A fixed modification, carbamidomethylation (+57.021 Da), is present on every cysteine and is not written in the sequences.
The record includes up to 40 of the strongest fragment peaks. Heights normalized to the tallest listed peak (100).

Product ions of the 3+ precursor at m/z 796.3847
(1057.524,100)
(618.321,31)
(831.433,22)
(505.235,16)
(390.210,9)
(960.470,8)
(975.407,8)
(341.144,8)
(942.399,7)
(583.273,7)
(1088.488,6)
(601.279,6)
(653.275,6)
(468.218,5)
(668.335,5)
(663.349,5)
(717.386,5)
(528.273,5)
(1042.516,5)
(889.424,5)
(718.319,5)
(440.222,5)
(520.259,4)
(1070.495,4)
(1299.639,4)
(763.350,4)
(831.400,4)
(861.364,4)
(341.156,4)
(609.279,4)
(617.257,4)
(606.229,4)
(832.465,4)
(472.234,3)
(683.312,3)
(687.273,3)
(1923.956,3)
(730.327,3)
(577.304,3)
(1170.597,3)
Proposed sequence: GEALTEEMDIQLPENVIDGSAR
ID confidence: 0.60
Other candidates: GEALTEEMNIQLPENVIDGSAR isolated at M+1 [0.35]
Different peptides fit this precursor.
Measured neutral mass: 2386.132 Da
Ions assigned under the best match: 341.144 [PEN internal], 390.210 [y4], 472.234 [b5], 505.235 [y5], 520.259 [y10-H2O^2], 577.304 [y11-NH3^2], 583.273 [b6-H2O], 601.279 [b6], 618.321 [y6], 717.386 [y7], 730.327 [b7], 831.433 [y8], 861.364 [b8], 960.470 [y9], 1057.524 [y10], 1170.597 [y11]

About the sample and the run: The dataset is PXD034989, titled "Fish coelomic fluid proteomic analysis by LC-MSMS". enzyme=trypsin. Measurements were performed with timsTOF Pro as the instrument.